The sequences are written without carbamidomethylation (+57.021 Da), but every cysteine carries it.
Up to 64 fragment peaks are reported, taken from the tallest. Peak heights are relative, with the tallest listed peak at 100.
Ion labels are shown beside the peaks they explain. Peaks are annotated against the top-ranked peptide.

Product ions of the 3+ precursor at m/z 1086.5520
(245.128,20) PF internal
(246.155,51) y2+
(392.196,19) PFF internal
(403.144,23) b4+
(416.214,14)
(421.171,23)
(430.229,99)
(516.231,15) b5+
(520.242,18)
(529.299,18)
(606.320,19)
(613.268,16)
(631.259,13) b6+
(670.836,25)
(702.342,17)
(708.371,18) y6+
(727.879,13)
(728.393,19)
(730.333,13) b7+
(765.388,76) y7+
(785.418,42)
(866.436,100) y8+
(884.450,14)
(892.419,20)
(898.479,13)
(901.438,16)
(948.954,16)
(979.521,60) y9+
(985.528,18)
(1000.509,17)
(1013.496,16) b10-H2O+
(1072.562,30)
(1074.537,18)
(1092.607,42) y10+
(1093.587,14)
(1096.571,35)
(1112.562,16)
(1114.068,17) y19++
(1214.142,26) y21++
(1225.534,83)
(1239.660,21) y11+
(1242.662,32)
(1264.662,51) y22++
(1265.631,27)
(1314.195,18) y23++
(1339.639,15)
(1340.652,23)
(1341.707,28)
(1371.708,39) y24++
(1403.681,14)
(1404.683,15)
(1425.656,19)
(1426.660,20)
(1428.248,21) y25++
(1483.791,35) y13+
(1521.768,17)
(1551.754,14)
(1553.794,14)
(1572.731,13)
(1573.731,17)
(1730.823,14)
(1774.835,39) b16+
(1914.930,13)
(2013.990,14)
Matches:
  DTGELN[+0.9840]VTSILDREETPFFLLTGYALDAR | strong, 90%
Precursor error: +6.2 ppm; Explained intensity: 44%; Neutral mass: 3256.634 Da

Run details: Species: Homo sapiens. Sample conditions: material: lung tissue; clinical group: lung adenocarcinoma tumor; method: nanoLC-MS/MS, Q Exactive Plus, data-dependent, label-free. Digestion was done with trypsin. Which fragmentation method? HCD.